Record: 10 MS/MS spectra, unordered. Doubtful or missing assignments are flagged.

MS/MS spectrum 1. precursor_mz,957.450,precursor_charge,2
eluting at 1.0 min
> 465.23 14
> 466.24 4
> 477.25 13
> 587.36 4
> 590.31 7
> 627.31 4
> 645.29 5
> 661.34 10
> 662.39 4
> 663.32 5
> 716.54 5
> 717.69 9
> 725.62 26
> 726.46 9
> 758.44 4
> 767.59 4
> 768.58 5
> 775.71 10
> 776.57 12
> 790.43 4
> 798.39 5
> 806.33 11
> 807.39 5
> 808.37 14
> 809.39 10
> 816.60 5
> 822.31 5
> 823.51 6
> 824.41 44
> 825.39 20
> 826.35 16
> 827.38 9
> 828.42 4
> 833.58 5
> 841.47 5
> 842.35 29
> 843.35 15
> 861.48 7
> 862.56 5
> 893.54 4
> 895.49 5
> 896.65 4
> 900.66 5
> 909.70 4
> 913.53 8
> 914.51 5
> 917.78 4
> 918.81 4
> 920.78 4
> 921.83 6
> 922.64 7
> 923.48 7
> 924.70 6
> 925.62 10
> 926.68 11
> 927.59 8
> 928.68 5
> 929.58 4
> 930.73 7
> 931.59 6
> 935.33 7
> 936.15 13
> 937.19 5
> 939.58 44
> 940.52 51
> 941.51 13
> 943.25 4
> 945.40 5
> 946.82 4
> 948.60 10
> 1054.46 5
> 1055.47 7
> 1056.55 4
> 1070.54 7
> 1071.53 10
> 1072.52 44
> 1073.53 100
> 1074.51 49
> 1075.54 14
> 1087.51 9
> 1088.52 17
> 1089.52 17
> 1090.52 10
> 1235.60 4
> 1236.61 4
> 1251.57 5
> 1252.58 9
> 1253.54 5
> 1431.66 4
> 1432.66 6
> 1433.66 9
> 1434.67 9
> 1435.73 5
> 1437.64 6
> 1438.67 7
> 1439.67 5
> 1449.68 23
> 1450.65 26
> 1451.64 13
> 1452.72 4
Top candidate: TFDTPTYP[Oxidation]NSLALSADGK (medium, 65%)
Assignments: b4 at 465.23 | b4 iso1 at 466.24 | y5 at 477.25 | y6 at 590.31 | b6-H2O at 645.29 | y7 at 661.34 | y7 iso1 at 662.39 | b6 at 663.32 | y14++ at 725.62 | a7 at 798.39 | b7-H2O at 808.37 | y16-H2O++ at 824.41 | b7 at 826.35 | b7 iso1 at 827.38 | y9 at 861.48 | y9 iso1 at 862.56 | b8 at 939.58 | p-H2O++ at 948.60 | y11-H2O at 1070.54 | y11-NH3 at 1071.53 | y11 at 1088.52 | b11-H2O at 1235.60 | b11-NH3 at 1236.61 | y12 at 1251.57 | y14-H2O at 1431.66 | y14-NH3 at 1432.66 | b13 at 1437.64 | b13 iso1 at 1438.67 | y14 at 1449.68

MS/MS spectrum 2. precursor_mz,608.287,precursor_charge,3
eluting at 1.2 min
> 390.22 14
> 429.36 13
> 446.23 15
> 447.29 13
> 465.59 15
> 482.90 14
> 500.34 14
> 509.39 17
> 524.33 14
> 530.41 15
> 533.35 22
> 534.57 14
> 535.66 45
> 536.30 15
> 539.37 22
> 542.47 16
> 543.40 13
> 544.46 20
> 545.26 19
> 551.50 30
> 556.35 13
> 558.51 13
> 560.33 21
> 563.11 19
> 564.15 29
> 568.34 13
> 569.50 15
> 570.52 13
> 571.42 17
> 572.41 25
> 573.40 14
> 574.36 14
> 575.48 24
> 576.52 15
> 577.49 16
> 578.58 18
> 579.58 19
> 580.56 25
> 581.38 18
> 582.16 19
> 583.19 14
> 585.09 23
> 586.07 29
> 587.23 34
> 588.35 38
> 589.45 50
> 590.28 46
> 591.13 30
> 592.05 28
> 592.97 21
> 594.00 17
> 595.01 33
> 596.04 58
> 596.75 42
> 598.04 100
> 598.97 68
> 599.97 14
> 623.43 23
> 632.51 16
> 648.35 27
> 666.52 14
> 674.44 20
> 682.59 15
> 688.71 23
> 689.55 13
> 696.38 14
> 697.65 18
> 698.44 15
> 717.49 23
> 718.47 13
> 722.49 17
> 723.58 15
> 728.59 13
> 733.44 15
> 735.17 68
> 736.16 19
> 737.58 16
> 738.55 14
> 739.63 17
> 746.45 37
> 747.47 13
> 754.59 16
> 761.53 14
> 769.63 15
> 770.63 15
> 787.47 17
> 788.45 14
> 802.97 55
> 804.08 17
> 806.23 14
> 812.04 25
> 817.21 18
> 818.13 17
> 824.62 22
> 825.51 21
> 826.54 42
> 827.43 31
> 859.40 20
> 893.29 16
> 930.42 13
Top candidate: no confident match

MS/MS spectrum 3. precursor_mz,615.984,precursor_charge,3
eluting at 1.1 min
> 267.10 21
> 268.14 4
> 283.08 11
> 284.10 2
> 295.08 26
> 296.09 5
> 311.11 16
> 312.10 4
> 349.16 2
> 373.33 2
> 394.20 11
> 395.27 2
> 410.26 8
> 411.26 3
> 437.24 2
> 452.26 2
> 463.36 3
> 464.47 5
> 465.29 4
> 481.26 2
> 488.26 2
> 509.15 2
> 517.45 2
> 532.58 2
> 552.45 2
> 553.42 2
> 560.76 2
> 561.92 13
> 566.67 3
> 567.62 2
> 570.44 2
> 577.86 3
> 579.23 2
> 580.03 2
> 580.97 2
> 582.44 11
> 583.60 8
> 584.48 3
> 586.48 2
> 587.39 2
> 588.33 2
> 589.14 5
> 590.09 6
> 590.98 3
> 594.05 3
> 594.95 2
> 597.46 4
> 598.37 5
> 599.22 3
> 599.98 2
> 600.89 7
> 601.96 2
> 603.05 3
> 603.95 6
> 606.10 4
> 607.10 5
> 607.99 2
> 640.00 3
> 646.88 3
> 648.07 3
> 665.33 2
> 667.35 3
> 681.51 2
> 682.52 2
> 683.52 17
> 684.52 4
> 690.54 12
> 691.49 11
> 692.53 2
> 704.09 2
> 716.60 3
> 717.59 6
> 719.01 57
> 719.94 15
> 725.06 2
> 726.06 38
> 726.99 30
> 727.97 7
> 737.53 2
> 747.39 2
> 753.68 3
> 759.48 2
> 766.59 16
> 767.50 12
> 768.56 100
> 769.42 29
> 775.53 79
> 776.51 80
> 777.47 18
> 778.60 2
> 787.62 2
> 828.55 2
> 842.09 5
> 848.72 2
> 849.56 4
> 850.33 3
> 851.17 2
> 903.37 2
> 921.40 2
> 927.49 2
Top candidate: FFVASDVH[Oxidation]PQTLDVVR (low, 45%); alternatively FFVASDVHP[Oxidation]QTLDVVR (very low, 20%)
Assignments, assuming the first: a2 at 267.10 | b2 at 295.08 | y3 at 373.33 | b3 at 394.20 | b3 iso1 at 395.27 | b6 at 667.35 | b7 at 766.59 | y14++ at 776.51 | y8 at 927.49

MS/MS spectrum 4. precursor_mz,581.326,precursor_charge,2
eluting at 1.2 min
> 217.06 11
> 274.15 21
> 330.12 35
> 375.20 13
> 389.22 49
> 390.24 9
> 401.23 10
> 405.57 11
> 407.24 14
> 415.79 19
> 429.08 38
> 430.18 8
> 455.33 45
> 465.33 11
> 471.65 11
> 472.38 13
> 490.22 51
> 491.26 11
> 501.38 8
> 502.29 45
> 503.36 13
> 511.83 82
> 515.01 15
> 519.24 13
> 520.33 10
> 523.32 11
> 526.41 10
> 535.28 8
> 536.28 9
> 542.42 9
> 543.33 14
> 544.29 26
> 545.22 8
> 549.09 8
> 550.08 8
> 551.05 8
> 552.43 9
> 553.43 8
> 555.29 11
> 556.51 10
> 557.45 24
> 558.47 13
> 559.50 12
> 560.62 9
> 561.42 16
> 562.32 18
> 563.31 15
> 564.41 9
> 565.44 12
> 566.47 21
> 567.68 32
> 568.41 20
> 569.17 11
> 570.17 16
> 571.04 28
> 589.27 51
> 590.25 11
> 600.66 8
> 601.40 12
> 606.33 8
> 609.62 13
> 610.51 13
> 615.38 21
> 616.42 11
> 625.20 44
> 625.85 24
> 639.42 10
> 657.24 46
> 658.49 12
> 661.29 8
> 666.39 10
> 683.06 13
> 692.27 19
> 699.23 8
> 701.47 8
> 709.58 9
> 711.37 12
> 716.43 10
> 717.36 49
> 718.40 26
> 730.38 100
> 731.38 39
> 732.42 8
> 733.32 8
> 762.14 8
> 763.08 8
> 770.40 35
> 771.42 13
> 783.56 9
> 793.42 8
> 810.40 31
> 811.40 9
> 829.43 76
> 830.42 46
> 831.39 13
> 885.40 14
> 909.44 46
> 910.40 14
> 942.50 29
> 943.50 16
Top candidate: TDIVDLIDVR picked at isotope +3 (high, 99%)
Bond coverage: 7 of 9
Order taken from the database: T1-D2, V9-R10
Assignments: b2 at 217.06 | y2 at 274.15 | b3 at 330.12 | y3 at 389.22 | y3 iso1 at 390.24 | a4 at 401.23 | b4 at 429.08 | b4 iso1 at 430.18 | y4 at 502.29 | y4 iso1 at 503.36 | b5 at 544.29 | b5 iso1 at 545.22 | p-H2O++ at 571.04 | y5 at 615.38 | y5 iso1 at 616.42 | b6 at 657.24 | y6 at 730.38 | y6 iso1 at 731.38 | b7 at 770.40 | b7 iso1 at 771.42 | y7 at 829.43 | y7 iso1 at 830.42 | b8 at 885.40 | y8 at 942.50 | y8 iso1 at 943.50

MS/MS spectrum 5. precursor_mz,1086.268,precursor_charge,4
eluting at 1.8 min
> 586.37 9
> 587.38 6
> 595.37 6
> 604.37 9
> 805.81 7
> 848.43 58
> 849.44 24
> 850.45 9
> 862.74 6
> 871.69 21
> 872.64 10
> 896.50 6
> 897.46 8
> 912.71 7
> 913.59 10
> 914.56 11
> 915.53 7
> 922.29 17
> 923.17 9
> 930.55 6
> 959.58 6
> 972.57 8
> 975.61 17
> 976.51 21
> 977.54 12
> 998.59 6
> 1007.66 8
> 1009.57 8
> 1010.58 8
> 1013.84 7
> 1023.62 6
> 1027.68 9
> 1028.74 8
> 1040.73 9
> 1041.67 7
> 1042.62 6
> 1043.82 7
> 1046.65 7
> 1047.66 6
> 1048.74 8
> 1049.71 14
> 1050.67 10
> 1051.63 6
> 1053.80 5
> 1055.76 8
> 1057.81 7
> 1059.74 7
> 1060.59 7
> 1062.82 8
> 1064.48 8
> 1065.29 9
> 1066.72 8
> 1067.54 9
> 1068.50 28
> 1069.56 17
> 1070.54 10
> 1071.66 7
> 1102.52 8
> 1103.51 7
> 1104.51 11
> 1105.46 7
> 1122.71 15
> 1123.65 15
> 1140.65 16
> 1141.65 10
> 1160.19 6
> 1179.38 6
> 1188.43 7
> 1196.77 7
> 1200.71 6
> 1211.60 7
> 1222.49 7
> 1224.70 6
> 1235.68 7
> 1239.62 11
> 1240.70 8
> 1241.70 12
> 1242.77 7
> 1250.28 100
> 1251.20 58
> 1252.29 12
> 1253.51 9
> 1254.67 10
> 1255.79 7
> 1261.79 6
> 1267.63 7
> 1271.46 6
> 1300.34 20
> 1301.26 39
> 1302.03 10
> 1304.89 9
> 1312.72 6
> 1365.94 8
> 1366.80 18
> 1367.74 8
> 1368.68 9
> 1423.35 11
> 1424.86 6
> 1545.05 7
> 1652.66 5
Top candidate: QASVFAPNVLILDQNMTPSAFFPSSYFTYQQPGVM[Oxidation]SADR picked at isotope +1 (fairly high, 90%)
Bond coverage: 14 of 38
Order taken from the database: Q1-A6, P7-V9, L12-Q14, N15-T17, P18-A20, P23-F27, P32-V34, M35-R39
Assignments: b6-H2O at 586.37 | y5 at 595.37 | b6 at 604.37 | y8 at 848.43 | y8 iso1 at 849.44 | b9-H2O at 896.50 | b9-NH3 at 897.46 | b9 at 914.56 | b9 iso1 at 915.53 | y17++ at 975.61 | y9 at 976.51 | y9 iso1 at 977.54 | b10-H2O at 1009.57 | b10 at 1027.68 | b20-H2O++ at 1040.73 | b20++ at 1049.71 | y10 at 1104.51 | y10 iso1 at 1105.46 | y19++ or b11-H2O at 1122.71 | b11 at 1140.65 | b11 iso1 at 1141.65 | b22++ at 1196.77 | y22++ at 1250.28 | y11 at 1267.63 | y12 at 1368.68 | y25++ at 1423.35

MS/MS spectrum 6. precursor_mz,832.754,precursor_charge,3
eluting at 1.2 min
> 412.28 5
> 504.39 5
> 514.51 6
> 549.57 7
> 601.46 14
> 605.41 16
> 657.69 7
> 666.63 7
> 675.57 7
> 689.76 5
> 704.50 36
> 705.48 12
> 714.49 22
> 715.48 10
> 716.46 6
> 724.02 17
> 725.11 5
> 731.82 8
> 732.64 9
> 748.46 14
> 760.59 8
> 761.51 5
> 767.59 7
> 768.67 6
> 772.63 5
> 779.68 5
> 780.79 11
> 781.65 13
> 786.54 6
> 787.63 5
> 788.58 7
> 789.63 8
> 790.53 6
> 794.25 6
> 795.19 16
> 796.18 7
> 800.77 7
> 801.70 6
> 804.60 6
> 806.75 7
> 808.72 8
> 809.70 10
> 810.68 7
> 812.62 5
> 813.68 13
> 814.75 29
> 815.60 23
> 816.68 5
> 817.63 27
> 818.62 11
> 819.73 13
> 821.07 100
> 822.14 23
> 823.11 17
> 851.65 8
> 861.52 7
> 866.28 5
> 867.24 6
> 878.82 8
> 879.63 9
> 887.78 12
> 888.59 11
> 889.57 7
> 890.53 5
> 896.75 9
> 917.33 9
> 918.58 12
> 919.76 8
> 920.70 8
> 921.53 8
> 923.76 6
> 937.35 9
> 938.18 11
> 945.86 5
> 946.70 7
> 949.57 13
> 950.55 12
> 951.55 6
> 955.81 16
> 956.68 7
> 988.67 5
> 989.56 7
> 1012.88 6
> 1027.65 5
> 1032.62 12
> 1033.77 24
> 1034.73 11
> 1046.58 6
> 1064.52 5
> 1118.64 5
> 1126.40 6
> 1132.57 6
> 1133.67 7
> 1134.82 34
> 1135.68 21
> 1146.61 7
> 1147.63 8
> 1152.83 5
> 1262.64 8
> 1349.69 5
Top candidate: QVSDGVAHIHASFNNTIVTITDR picked at isotope +1 (low, 60%); alternatively QVSDGVAHIHASFN[Deamidated]NTIVTITDR (very low, 25%)
Assignments, assuming the first: b4-H2O at 412.28 | y4 at 504.39 | y5 at 605.41 | b13++ at 675.57 | y6 at 704.50 | y6 iso1 at 705.48 | b14++ at 732.64 | y14++ at 795.19 | y7 at 817.63 | y7 iso1 at 818.62 | y15++ at 851.65 | b17++ at 896.75 | y8 at 918.58 | y8 iso1 at 919.76 | y17++ at 955.81 | y9 at 1032.62 | y19++ at 1033.77 | y21++ at 1134.82 | y10 at 1146.61 | b13 at 1349.69

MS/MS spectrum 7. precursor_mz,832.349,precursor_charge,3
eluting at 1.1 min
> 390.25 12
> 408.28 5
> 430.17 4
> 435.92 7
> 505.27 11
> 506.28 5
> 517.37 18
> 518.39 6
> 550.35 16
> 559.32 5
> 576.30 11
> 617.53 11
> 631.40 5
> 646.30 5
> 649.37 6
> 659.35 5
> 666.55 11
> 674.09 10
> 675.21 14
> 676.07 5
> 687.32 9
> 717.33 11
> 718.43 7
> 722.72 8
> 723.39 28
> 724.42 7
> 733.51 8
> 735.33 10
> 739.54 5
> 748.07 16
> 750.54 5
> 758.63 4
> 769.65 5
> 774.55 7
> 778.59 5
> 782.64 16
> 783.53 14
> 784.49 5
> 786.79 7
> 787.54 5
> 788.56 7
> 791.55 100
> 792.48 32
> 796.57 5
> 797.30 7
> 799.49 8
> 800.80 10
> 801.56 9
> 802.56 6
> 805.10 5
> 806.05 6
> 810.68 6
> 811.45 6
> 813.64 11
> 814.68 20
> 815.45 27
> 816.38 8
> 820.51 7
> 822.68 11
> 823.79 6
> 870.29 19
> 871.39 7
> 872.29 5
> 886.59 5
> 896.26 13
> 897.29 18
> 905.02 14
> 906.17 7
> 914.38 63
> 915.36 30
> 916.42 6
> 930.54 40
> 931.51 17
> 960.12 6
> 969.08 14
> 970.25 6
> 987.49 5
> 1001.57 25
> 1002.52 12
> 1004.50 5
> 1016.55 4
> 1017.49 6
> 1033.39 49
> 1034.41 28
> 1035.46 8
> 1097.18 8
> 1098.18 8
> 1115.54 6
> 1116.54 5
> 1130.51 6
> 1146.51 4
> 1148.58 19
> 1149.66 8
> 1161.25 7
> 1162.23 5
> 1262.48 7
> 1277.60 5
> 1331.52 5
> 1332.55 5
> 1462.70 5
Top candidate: NGEEEQQVSFNSIYMM[Dioxidation]ADSGAR (medium, 65%); alternatively NGEEEQQVSFNSIYM[Dioxidation]MADSGAR (very low, 20%)
Assignments, assuming the first: y4 at 390.25 | b4 at 430.17 | y5 at 505.27 | y9++ at 517.37 | y6 at 576.30 | y11++ at 617.53 | b12-H2O++ at 666.55 | b12++ at 675.21 | b6 at 687.32 | y13++ at 748.07 | y14++ at 791.55 | b7-H2O at 797.30 | b14++ at 813.64 | b7 at 815.45 | b7 iso1 at 816.38 | y8 at 870.29 | y8 iso1 at 871.39 | y16++ at 905.02 | b8 at 914.38 | b8 iso1 at 915.36 | y17++ at 969.08 | b9 at 1001.57 | b9 iso1 at 1002.52 | y9 at 1033.39 | y9 iso1 at 1034.41 | b19++ at 1097.18 | y19++ at 1098.18 | b10-H2O at 1130.51 | y10 at 1146.51 | b10 at 1148.58 | b10 iso1 at 1149.66 | b11 at 1262.48 | b13 at 1462.70

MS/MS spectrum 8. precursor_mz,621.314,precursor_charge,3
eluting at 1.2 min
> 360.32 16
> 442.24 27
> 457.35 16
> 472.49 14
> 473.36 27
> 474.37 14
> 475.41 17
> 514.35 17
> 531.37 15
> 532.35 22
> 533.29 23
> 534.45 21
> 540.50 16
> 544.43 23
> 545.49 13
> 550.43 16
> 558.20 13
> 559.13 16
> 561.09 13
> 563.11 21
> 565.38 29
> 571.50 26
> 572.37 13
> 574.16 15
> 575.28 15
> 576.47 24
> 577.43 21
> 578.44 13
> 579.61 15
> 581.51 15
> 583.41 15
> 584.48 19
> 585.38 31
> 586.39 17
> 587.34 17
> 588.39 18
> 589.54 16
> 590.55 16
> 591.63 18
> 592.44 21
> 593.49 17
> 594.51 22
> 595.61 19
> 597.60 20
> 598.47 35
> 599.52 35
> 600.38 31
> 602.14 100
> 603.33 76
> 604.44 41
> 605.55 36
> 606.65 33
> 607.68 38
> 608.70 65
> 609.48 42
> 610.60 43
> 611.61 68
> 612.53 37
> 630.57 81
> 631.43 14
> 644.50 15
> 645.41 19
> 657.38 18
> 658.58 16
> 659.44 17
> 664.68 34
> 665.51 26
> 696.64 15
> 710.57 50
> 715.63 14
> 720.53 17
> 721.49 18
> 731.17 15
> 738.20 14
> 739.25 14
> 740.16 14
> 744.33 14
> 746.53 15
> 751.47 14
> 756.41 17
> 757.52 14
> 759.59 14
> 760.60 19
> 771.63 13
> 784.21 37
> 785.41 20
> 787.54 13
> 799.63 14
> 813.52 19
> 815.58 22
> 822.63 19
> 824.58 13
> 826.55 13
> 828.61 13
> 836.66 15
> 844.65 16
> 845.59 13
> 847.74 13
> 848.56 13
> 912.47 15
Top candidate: VDNLC[Carbamidomethyl]GPGVNDVSFVLR picked at isotope +1 (fairly high, 85%)
Bond coverage: 7 of 16
Order taken from the database: V1-L4, G6-P7, G8-V9, N10-D11, V12-S13, F14-V15, L16-R17
Assignments: b4 at 442.24 | y8++ at 475.41 | y11++ or b5 at 602.14 | y12++ at 630.57 | b13++ at 664.68 | y13++ at 710.57 | y6 at 720.53 | b7 at 756.41 | b15++ at 787.54 | b9 at 912.47

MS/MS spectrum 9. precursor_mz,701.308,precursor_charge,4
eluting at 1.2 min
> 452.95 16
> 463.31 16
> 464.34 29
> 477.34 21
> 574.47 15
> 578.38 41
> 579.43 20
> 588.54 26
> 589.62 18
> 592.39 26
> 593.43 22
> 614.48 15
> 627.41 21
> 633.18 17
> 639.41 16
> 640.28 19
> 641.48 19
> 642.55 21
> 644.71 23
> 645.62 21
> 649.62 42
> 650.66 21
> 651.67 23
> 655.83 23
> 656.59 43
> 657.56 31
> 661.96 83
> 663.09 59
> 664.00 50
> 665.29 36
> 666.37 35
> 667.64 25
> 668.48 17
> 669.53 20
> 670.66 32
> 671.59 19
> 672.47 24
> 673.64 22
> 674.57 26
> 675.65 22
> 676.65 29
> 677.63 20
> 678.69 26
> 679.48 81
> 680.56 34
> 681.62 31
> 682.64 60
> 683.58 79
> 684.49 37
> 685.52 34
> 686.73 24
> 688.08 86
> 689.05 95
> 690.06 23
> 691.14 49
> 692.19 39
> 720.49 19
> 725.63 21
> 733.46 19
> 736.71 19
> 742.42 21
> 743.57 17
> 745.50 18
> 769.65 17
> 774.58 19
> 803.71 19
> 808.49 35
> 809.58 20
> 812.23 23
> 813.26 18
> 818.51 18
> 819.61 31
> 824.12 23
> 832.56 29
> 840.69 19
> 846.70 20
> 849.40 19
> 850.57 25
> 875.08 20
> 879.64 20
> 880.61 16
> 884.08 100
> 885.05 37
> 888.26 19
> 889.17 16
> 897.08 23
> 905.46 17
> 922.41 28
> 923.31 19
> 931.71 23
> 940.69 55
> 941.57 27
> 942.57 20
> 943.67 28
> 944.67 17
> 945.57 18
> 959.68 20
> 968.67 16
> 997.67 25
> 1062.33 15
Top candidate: SM[Oxidation]DLEQEC[Carbamidomethyl]ETLREELNETNSETK picked at isotope +1 (high, 98%)
Bond coverage: 13 of 22
Order taken from the database: S1-L4, E9-L11, R12-E13, S20-K23
Assignments: b4 at 463.31 | y4 at 464.34 | y5 at 578.38 | y5 iso1 at 579.43 | b5 at 592.39 | y6 at 679.48 | y6 iso1 at 680.56 | b6 at 720.49 | y12++ at 725.63 | y7 at 808.49 | y7 iso1 at 809.58 | b13++ at 819.61 | b7 at 849.40 | b14++ at 884.08 | y15++ at 897.08 | y8 at 922.41 | y8 iso1 at 923.31 | b15++ at 940.69 | b16++ at 997.67 | b17++ at 1062.33

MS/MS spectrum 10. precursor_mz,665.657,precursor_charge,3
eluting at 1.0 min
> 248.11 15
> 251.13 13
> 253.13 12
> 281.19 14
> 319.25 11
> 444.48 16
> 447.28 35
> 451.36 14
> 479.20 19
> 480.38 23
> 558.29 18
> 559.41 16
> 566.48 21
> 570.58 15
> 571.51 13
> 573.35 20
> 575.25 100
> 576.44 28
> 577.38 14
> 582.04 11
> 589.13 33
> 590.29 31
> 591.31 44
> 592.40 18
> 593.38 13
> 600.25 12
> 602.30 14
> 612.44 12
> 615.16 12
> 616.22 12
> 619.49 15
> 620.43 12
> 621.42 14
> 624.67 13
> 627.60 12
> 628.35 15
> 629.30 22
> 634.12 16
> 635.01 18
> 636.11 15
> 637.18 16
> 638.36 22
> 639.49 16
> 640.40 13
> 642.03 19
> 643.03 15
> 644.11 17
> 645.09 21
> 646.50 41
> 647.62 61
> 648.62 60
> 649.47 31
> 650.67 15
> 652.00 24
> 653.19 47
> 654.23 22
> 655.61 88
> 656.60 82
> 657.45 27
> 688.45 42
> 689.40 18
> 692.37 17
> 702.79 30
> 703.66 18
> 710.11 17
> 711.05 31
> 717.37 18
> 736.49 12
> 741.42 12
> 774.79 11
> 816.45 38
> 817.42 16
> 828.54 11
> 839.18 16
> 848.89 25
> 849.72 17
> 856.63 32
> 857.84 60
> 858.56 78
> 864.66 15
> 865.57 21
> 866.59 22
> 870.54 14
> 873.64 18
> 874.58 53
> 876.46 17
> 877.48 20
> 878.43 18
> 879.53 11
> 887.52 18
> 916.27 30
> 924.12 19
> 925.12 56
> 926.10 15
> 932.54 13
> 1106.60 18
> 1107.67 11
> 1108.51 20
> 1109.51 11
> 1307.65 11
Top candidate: YTP[Oxidation]NVTDATEAQIQQATK (low, 55%)
Assignments: y2 at 248.11 | y3 at 319.25 | y4 at 447.28 | y5-NH3 at 558.29 | y5 at 575.25 | y5 iso1 at 576.44 | b5 at 591.31 | b5 iso1 at 592.40 | y6 at 688.45 | y6 iso1 at 689.40 | b6 at 692.37 | y13++ at 702.79 | b13++ at 711.05 | b14++ at 774.79 | y7 at 816.45 | y7 iso1 at 817.42 | b15++ at 839.18 | b16++ at 874.58 | y8 at 887.52 | b17++ at 925.12 | b10 at 1108.51 | b10 iso1 at 1109.51 | b12 at 1307.65

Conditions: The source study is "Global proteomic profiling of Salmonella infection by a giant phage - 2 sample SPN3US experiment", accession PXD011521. Peptides were produced with trypsin as the protease. Data acquired on LTQ Orbitrap Velos. Low-resolution MS/MS; allow 0.5 m/z on fragment masses.